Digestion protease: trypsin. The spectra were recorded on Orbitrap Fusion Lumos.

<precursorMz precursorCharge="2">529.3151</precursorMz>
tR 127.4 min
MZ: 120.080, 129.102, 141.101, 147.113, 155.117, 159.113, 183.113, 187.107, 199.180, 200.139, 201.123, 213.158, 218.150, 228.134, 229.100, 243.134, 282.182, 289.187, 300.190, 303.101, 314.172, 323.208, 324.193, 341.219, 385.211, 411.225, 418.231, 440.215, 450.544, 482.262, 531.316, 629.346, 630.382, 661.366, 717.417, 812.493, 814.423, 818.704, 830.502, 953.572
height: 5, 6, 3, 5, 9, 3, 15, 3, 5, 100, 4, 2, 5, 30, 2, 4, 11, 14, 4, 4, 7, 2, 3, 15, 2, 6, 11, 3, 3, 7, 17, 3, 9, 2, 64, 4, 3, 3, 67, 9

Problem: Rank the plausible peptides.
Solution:
* NLLSVLEAAK - 99%

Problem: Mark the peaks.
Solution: 147.11: y1, 218.15: y2, 289.19: y3, 418.23: y4, 531.32: y5, 630.38: y6, 717.42: y7, 830.50: y8, 228.13: b2, 341.22: b3, 129.10: y1-18, 201.12: y2-17, 812.49: y8-18, 323.21: b3-18, 324.19: b3-17, 411.23: b4-17, 200.14: a2, 159.11: internal SV-28, 187.11: internal SV, 213.16: internal VL, 243.13: internal LE, 282.18: internal LSV-18, 300.19: internal LSV, 314.17: internal LEA, 385.21: internal LEAA

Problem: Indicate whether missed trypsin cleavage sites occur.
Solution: There are none.

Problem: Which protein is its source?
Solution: Peroxiredoxin-like 2A (PRXL2A, Q9BRX8), residues 208 to 217.

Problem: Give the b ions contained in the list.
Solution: b2 and b3.